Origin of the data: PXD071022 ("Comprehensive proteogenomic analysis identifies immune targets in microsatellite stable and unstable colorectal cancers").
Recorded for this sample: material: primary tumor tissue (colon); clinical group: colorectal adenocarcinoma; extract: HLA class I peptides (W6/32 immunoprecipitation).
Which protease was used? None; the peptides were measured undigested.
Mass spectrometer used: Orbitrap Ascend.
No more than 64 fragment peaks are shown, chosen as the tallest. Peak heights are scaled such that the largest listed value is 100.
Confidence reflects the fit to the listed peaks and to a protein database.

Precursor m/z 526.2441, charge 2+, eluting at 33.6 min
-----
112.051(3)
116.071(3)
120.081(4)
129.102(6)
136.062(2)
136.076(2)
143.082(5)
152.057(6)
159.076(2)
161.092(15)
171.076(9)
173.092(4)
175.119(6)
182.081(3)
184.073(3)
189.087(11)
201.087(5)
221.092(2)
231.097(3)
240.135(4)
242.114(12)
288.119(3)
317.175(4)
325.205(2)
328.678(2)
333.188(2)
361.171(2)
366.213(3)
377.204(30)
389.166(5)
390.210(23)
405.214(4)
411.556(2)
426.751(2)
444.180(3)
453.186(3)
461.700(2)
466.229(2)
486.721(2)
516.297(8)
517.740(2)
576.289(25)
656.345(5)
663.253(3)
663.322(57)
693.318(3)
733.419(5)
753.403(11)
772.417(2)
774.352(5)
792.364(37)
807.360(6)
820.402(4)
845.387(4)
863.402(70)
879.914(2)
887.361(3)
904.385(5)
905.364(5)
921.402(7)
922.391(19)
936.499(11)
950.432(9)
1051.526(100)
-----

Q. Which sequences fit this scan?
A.
1. TSAESWGTGR	very strong, 99%

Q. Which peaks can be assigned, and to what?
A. int. SA = 159.076; a2 = 161.092; b2-H2O = 171.076; int. AE-CO = 173.092; y1 = 175.119; b2 = 189.087; int. AE = 201.087; b3-H2O = 242.114; int. SAE = 288.119; y3 = 333.188; a4 = 361.171; b4 = 389.166; y4 = 390.210; y5 = 576.289; y6 = 663.322; y7-H2O = 774.352; y7 = 792.364; y8-H2O = 845.387; y8 = 863.402; y9 = 950.432
Probable co-eluting peptide: KEFSNSNNL (2+, m/z 526.75): b3 = 405.214; b6 = 693.318; b7 = 807.360; b8 = 921.402